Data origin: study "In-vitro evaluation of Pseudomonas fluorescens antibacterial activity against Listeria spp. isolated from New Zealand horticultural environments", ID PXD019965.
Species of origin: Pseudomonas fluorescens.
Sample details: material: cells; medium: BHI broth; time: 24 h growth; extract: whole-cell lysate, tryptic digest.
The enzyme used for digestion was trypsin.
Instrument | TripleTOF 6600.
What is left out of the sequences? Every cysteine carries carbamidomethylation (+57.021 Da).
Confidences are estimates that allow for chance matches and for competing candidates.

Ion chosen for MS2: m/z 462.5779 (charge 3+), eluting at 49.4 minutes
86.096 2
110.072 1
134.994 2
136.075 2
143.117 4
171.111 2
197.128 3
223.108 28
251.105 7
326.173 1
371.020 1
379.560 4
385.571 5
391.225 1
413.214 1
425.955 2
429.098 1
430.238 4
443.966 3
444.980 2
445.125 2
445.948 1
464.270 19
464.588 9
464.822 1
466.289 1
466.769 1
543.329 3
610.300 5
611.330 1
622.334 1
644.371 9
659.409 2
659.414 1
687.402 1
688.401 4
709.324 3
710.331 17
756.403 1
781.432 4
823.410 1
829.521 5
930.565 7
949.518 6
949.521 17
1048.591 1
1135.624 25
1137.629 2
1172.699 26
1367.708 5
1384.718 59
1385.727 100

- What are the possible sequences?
  SYSVPAHTLPSAR (0.99)

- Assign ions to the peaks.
  1385.727 (prec); 223.108 (a2); 1135.624 (y11); 949.521 (y9); 644.371 (y6); 251.105 (b2); 430.238 (y4); 781.432 (y7); 543.329 (y5); 86.096 (Imm-L/I); 136.075 (Imm-Y); 391.225 (y7^2); 1048.591 (y10); 413.214 (y4-NH3); 110.072 (Imm-H)

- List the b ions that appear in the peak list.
  b2.